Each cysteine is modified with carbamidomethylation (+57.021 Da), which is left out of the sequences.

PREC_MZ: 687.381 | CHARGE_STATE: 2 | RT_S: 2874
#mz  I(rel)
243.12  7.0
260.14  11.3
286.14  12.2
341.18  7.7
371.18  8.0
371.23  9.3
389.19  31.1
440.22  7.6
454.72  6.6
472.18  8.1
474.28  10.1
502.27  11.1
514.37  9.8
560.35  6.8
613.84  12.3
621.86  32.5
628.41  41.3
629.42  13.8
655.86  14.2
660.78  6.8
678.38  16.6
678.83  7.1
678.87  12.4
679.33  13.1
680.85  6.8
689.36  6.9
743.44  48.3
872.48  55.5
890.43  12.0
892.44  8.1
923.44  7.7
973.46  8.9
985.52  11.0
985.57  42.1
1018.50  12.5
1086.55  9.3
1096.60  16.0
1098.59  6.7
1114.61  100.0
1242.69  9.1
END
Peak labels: 514.37 -> y4, 628.41 -> y5 +N, 743.44 -> y6 +D, 872.48 -> y7 +E, 985.57 -> y8 +L, 1114.61 -> y9 +E, 1242.69 -> y10 +K, 621.86 -> y10^2, 260.14 -> b2 +MK, 389.19 -> b3 +E, 502.27 -> b4 +L, 973.46 -> b8, 1086.55 -> b9 +L, 1096.60 -> y9-18, 243.12 -> b2-17, 371.18 -> b3-18, 474.28 -> a4, 678.87 -> precursor-17^2, 371.23 -> int(KEL)
Sequences that fit:
1. MKELEDNLLLR - high, 99%
Mods: none | Elemental formula: C59H104N16O19S

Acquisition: Biological source: Adineta vaga. Experimental condition: material: whole animal soluble protein extract. Proteolysis: trypsin. The mass spectrometer was timsTOF Pro.